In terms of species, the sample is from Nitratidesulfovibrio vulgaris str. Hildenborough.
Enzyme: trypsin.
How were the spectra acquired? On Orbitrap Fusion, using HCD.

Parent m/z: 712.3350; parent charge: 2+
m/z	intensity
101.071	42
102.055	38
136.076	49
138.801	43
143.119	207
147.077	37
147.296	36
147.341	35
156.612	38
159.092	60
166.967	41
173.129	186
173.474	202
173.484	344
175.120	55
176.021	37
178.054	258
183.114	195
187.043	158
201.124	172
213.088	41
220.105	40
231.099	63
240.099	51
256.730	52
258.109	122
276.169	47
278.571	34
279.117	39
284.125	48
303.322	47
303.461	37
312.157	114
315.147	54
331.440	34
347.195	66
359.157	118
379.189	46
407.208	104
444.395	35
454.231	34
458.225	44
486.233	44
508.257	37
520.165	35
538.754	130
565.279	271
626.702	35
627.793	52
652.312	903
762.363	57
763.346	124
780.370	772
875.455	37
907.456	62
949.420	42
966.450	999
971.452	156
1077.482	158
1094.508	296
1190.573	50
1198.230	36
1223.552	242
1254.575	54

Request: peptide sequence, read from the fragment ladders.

Precursor m/z = 712.3350, charge = 2+, neutral mass = 1422.655 Da.

For the y series, read from the C-terminus and start from water plus a proton (19.018):
y1 175.120: +156.102 = R
y2 276.169: +101.049 = T
y3 407.208: +131.039 = M
y4 508.257: +101.049 = T
y5 565.279: +57.022 = G
y6 652.312: +87.033 = S
y7 780.370: +128.058 = Q
y8 966.450: +186.080 = W
y9 1094.508: +128.058 = Q
y10 1223.552: +129.044 = E
Last y ion to whole peptide (MH+): 200.11 = possibly L/I + S, or T + V (order not shown)

b series, N-terminal residue first, counted from a proton (1.007):
b2 201.124: +200.117 = possibly L/I + S, or T + V (order not shown)
b4 458.225: +257.101 = possibly A + W, or C(+57.02) + P, or E + Q (order not shown)

These steps get as far as (200.117 Da)EQWQSGTMTR, leaving the gaps open.

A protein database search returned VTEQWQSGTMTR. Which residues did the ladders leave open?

- VT: calculated 200.116, observed 200.117
Peptide mass: 1422.656 Da (calculated).

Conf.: 0.99
Peak identities: 966.450 y8 | 652.312 y6 | 780.370 y7 | 1094.508 y9 | 565.279 y5 | 1223.552 y10 | 183.114 b2-H2O | 173.129 a2 | 201.124 b2 | 1077.482 y9-NH3 | 538.754 y9-H2O(2+) | 763.346 y7-NH3 | 258.109 int EQ | 359.157 int TEQ | 312.157 b3-H2O | 407.208 y3 | 231.099 int TE | 159.092 imm. W | 762.363 y7-H2O | 175.120 y1 | 315.147 int QW | 240.099 int EQ-H2O | 276.169 y2 | 458.225 b4 | 949.420 y8-NH3 | 101.071 imm. Q | 213.088 int TE-H2O | 102.055 imm. E | 508.257 y4